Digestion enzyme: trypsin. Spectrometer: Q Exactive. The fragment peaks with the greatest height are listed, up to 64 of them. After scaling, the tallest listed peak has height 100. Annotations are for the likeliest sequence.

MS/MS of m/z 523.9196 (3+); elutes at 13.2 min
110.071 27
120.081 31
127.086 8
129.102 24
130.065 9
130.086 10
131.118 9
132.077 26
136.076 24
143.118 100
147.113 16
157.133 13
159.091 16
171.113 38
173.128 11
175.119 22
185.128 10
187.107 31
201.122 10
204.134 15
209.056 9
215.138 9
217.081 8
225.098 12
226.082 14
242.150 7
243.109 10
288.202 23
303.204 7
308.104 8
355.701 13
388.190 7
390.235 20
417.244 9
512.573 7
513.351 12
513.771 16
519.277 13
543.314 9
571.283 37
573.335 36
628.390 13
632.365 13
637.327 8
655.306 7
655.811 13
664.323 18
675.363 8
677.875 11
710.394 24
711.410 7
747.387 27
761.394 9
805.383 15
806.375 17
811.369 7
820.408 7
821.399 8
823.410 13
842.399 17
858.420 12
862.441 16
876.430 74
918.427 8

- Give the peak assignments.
  y(1) +R = 175.119, y(2) +L = 288.202, y(3) +E = 417.244, y(5) +GV = 573.335, y(6) +H = 710.394, y(6)(2+) = 355.701, y(9)(2+) +STQ = 513.771, y(10)(2+) +D = 571.283, y(11)(2+) +W = 664.323, b(2) +NQ = 243.109, y(11)-17(2+) = 655.811, b(2)-18 = 225.098, b(2)-17 = 226.082, Imm-H = 110.071, Imm-W = 159.091

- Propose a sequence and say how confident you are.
  NQWDSTQHGVELR
Reliability: 99%